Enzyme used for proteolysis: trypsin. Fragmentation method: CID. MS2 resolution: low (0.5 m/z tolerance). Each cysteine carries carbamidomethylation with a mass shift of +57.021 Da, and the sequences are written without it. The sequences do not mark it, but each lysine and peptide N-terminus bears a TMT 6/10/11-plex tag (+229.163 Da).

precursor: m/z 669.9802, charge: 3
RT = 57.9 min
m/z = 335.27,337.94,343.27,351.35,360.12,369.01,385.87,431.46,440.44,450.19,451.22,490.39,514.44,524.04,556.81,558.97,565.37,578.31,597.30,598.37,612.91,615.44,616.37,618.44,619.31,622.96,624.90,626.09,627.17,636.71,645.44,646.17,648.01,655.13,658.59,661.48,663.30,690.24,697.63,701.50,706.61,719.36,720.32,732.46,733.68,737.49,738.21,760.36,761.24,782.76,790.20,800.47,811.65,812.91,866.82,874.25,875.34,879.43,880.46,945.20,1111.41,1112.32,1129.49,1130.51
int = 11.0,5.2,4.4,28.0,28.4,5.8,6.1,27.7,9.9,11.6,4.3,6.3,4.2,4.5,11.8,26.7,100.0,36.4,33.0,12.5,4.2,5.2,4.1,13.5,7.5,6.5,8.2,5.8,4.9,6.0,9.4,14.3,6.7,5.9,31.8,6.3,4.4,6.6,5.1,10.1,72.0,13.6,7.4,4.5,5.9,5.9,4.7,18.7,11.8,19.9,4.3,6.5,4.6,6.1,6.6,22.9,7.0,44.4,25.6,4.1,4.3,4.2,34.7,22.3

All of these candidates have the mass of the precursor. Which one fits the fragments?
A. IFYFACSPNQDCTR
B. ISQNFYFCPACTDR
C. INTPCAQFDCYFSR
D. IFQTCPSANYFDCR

Best fit: D
b and y ions matched: 3 for A, 7 for B, 4 for C and 14 for D.

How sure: 0.99
Fragment assignments: y2 at 335.27, y3 at 450.19, y4 at 597.30, y5 at 760.36, y6 at 874.25, y9 at 1129.49, y9++ at 565.37, y10++ at 645.44, b1 at 343.27, b2 at 490.39, b3 at 618.44, b4 at 719.36, b5 at 879.43, b5++ at 440.44, b9++ at 624.90, b10++ at 706.61, b4-H2O at 701.50, b8-H2O++ at 558.97, y3 M+1 at 451.22, y4 M+1 at 598.37, b4 M+1 at 720.32, y5 M+1 at 761.24, y6 M+1 at 875.34, b5 M+1 at 880.46, y9 M+1 at 1130.51